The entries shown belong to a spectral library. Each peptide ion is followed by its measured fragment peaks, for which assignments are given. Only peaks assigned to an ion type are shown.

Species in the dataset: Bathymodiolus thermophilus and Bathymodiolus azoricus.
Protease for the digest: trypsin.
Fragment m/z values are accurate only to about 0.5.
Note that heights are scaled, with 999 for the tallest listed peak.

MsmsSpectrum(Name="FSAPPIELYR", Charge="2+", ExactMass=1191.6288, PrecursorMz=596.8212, ms2=[
    (444.49,999,"y7 2+"),
    (479.96,279,"y8 2+"),
    (887.55,267,"y7"),
    (587.62,144,"prec-H2O 2+"),
    (790.50,102,"y6"),
    (958.59,87,"y8"),
    (288.22,76,"b3-H2O"),
    (888.54,75,"y7 M+1"),
    (217.17,53,"b2-H2O"),
    (959.57,36,"y8 M+1"),
    (791.62,34,"y6 M+1"),
    (693.41,21,"y5")
])
Match probability: 0.98

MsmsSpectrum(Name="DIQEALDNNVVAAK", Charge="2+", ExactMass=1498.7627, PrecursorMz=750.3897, ms2=[
    (830.51,999,"y8"),
    (943.55,891,"y9"),
    (1211.53,753,"b11"),
    (636.51,648,"y12 2+"),
    (557.28,493,"b5"),
    (1353.71,493,"b13"),
    (670.37,491,"b6"),
    (1112.55,454,"b10"),
    (1014.64,422,"y10"),
    (741.11,407,"prec-H2O 2+"),
    (289.30,371,"y3"),
    (715.44,371,"y7"),
    (1354.64,310,"b13 M+1"),
    (1212.64,302,"b11 M+1"),
    (831.51,294,"y8 M+1"),
    (1143.58,263,"y11"),
    (944.49,240,"y9 M+1"),
    (1194.66,211,"b11-NH3"),
    (1282.67,197,"b12"),
    (785.54,191,"b7"),
    (486.27,186,"b4"),
    (716.54,186,"y7 M+1"),
    (1113.57,179,"b10 M+1"),
    (1193.65,152,"b11-H2O"),
    (1015.66,137,"y10 M+1"),
    (601.42,133,"y6"),
    (899.49,122,"b8"),
    (1013.62,108,"b9"),
    (652.43,105,"b6-H2O")
])
Match probability: 0.99

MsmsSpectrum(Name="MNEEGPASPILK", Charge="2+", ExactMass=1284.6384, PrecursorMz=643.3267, ms2=[
    (634.50,999,"prec-H2O 2+"),
    (782.48,994,"y8"),
    (725.50,594,"y7"),
    (470.38,568,"y4"),
    (911.48,347,"y9"),
    (1040.51,322,"y10"),
    (783.52,315,"y8 M+1"),
    (557.40,305,"y5"),
    (504.16,274,"b4"),
    (726.47,250,"y7 M+1"),
    (912.55,234,"y9 M+1"),
    (561.23,188,"b5"),
    (816.40,183,"b8"),
    (246.19,169,"b2"),
    (375.23,163,"b3"),
    (1041.58,157,"y10 M+1"),
    (1139.51,141,"b11"),
    (712.31,122,"b7-NH3"),
    (799.26,120,"b8-NH3"),
    (471.36,102,"y4 M+1"),
    (487.15,99,"b4-NH3"),
    (544.20,99,"b5-NH3"),
    (373.20,91,"y3"),
    (558.40,78,"y5 M+1"),
    (798.28,78,"b8-H2O"),
    (628.58,77,"y6"),
    (543.18,73,"b5-H2O"),
    (764.45,71,"y8-H2O"),
    (562.36,63,"b5 M+1"),
    (486.26,62,"b4-H2O")
])
Match probability: 0.99

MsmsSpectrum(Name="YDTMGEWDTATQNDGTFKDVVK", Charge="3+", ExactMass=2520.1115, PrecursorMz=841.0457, ms2=[
    (1006.22,999,"y18 2+"),
    (913.15,503,"y16 2+"),
    (1122.23,439,"y20 2+"),
    (742.51,413,"y20-H2O 3+"),
    (820.03,286,"y15 2+"),
    (977.69,208,"y17 2+"),
    (1071.53,170,"y19 2+"),
    (762.55,136,"y14 2+"),
    (748.64,135,"y20 3+ or b13-H2O 2+"),
    (380.32,73,"b3"),
    (279.15,63,"b2"),
    (679.33,61,"b6-H2O"),
    (1031.44,45,"b18 2+"),
    (711.83,42,"y13 2+")
])
Match probability: 0.99

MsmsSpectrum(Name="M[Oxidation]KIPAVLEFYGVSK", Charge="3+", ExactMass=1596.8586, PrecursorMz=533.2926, ms2=[
    (449.94,999,"b8 2+"),
    (471.90,819,"y8 2+"),
    (700.46,754,"y6"),
    (656.53,731,"b6"),
    (523.45,709,"b9 2+"),
    (385.44,688,"b7 2+"),
    (829.48,605,"y7"),
    (553.31,488,"y5"),
    (682.82,368,"b12 2+"),
    (605.08,343,"b10 2+"),
    (390.30,315,"y4"),
    (830.48,309,"y7 M+1"),
    (701.52,277,"y6 M+1"),
    (657.48,251,"b6 M+1"),
    (726.66,240,"b13 2+"),
    (234.24,188,"y2"),
    (328.95,176,"b6 2+"),
    (521.49,167,"y9 2+"),
    (942.59,151,"y8"),
    (557.47,147,"b5"),
    (769.56,145,"b7"),
    (633.44,138,"b11 2+"),
    (415.26,115,"y7 2+"),
    (554.48,114,"y5 M+1")
])
Match probability: 0.99